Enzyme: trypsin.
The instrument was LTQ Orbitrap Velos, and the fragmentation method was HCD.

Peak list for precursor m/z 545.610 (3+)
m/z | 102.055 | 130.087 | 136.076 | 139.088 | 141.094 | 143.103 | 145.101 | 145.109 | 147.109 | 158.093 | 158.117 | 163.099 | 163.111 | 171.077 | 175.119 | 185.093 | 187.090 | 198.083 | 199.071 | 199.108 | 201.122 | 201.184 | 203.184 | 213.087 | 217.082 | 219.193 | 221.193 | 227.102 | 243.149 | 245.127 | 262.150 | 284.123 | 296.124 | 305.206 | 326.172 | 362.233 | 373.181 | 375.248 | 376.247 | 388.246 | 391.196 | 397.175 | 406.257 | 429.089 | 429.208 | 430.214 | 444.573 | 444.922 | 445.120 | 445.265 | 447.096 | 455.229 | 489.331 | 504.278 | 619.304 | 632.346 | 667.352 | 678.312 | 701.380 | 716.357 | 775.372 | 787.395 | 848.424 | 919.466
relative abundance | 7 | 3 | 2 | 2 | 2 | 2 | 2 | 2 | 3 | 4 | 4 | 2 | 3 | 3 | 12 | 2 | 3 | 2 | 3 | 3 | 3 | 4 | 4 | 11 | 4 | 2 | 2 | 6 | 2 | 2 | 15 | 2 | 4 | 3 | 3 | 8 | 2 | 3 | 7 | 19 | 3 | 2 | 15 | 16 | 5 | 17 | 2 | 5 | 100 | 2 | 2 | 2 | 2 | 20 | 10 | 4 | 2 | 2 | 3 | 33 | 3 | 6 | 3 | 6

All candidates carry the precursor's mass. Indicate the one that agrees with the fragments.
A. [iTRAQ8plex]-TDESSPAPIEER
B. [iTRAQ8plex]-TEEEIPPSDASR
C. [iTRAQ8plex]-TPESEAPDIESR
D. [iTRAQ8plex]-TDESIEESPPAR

C

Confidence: firm, 99%
Assigned peaks:
  102.055 E immonium
  158.093 y(1)-NH3
  175.119 y(1)
  245.127 y(2)-NH3
  262.150 y(2)
  284.123 int(APD)
  326.172 int(PDI)
  373.181 y(3)-H2O
  391.196 y(3)
  406.257 b(1)
  504.278 y(4)
  619.304 y(5)
  701.380 b(4)-H2O
  716.357 y(6)
  787.395 y(7)
  848.424 b(5)
  919.466 b(6)